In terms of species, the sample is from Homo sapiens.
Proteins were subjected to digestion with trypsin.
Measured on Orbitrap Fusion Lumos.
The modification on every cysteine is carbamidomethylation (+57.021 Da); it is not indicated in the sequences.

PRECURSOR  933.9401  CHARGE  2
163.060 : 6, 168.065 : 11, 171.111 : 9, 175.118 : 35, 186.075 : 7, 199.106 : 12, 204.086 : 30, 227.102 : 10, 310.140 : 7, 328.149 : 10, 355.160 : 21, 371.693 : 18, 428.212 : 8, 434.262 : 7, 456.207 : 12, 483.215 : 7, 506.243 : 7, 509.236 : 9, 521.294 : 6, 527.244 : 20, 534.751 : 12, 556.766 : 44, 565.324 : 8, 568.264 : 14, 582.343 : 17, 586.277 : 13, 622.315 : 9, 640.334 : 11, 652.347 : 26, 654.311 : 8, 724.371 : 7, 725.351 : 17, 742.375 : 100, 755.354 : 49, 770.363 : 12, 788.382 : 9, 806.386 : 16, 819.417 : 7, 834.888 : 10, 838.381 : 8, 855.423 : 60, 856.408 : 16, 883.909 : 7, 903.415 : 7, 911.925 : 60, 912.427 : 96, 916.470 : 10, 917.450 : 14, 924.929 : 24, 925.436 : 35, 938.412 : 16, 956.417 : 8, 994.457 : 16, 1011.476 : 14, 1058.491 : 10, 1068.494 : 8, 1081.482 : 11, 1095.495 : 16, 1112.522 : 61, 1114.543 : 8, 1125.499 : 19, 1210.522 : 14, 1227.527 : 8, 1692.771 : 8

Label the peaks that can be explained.
171.11 a2
175.12 y1
199.11 b2
227.10 int. PE
310.14 b3-18
328.15 b3
355.16 int. PEQ
428.21 a4
456.21 b4
506.24 y9(2+)
509.24 b5-18
527.24 b5
556.77 y10(2+)
565.32 y5-17
582.34 y5
622.32 b6-18
640.33 b6
654.31 int. PEQALD
725.35 y6-17
742.38 y6
755.35 b7
770.36 y14(2+)
834.89 y15(2+)
856.41 b8
924.93 precursor-18(2+)
925.44 precursor-18(2+) iso1
994.46 y9-17
1011.48 y9
1095.50 y10-17
1112.52 y10
1125.50 b11
1210.52 y11-17
1692.77 b16

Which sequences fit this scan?
TPEQALDTPGDCPPGRR (secure, 99%)